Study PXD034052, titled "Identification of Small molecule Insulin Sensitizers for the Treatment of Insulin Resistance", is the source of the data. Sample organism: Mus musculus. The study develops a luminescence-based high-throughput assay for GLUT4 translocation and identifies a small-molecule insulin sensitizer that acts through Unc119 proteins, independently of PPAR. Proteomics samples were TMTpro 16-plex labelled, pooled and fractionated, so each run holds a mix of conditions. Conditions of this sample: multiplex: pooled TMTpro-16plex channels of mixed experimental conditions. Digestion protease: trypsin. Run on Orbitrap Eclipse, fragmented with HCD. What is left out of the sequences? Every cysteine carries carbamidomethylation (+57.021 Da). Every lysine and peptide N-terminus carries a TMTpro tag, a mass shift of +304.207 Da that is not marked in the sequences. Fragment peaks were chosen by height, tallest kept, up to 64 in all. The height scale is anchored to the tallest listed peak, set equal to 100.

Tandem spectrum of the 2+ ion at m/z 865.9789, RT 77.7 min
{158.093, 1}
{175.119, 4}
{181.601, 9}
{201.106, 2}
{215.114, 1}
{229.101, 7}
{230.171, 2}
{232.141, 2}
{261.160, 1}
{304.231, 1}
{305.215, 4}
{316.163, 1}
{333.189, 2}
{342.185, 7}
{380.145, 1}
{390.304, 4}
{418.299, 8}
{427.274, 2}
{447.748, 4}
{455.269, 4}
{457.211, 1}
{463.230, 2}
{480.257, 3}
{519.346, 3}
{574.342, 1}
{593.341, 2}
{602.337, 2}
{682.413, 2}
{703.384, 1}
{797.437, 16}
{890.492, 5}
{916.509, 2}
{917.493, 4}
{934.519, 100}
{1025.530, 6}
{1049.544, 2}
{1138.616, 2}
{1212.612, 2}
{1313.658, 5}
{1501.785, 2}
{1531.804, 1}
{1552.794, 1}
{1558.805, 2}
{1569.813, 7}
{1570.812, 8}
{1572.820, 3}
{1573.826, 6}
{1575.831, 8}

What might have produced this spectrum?
LTYDPMLLFTGR
Confidence: 99%

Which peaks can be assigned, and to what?
- 934.519: y8
- 797.437: b4
- 418.299: b1
- 342.185: internal PML
- 229.101: internal PM
- 1025.530: b6
- 1313.658: y11
- 455.269: internal PMLL
- 917.493: y8-17
- 390.304: a1
- 175.119: y1
- 305.215: intact tag
- 519.346: b2
- 480.257: y4
- 593.341: y5
- 1138.616: b7
- 1049.544: y9
- 916.509: y8-18
- 602.337: internal PMLLF
- 201.106: internal PM-28
- 1212.612: y10
- 232.141: y2
- 682.413: b3
- 463.230: y4-17
- 333.189: y3
- 457.211: internal DPML
- 380.145: internal TYD
- 158.093: y1-17
- 215.114: y2-17
- 703.384: internal PMLLFT
- 261.160: internal LF
- 316.163: y3-17